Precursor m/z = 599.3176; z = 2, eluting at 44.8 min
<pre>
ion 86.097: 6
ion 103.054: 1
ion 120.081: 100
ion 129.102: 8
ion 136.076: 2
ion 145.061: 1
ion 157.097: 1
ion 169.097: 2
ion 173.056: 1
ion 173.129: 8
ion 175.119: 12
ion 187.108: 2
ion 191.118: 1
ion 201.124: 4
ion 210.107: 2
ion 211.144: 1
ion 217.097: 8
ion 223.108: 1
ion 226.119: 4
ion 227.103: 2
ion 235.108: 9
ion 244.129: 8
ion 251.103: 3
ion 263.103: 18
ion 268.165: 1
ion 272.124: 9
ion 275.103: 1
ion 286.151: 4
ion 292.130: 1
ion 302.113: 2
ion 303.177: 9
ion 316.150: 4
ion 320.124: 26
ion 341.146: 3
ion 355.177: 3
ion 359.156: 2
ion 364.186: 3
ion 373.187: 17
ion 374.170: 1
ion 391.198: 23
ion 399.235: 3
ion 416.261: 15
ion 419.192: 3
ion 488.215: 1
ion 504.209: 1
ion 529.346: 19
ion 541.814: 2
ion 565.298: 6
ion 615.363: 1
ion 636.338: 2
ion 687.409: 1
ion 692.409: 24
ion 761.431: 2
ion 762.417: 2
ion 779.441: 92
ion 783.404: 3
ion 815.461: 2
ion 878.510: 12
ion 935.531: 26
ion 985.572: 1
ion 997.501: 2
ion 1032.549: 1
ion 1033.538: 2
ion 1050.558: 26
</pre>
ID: FN[+0.9840]GVSYIIQR (prob. 0.99)
PTMs: deamidation on N2; Elemental formula: C55H84N14O16; Bond coverage: 9 of 9; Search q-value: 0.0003; Protein: LL-diaminopimelate aminotransferase (dapL, Q55828); Location: 291-300; Taxon: Synechocystis sp.; Measured neutral mass: 1196.621 Da; Order taken from the database: none
Ions assigned: y1 (175.12); y2 (303.18); y3 (416.26); y4 (529.35); y5 (692.41); y6 (779.44); y7 (878.51); y8 (935.53); y9 (1050.56); b2 (263.10); b3 (320.12); b4 (419.19); y2-NH3 (286.15); y3-NH3 (399.24); y6-H2O (761.43); y6-NH3 (762.42); y9-H2O (1032.55); y9-NH3 (1033.54); b3-H2O (302.11); b5-H2O (488.22); a2 (235.11); a3 (292.13); a4 (391.20); int. GV-CO (129.10); int. N[+0.9840]G-CO (145.06); int. GV (157.10); int. VS-H2O (169.10); int. N[+0.9840]G (173.06); int. VS (187.11); int. SY-CO (223.11); int. GVS-H2O (226.12); int. GVS (244.13); int. SY (251.10); int. N[+0.9840]GV (272.12); int. N[+0.9840]GVS (359.16); int. SYI (364.19); imm. L/I (86.10); imm. F (120.08); imm. Y (136.08)

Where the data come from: The material is from Synechocystis sp. PCC 6803 substr. GT-I. Sample conditions: strain: PCC 6803 substrain GT-I; material: cells; medium: BG-11; setting: turbidostat photobioreactor, artificial day-night light regime, 7% CO2. Protease: trypsin. The mass spectrometer used was Q Exactive HF, with HCD as the fragmentation method.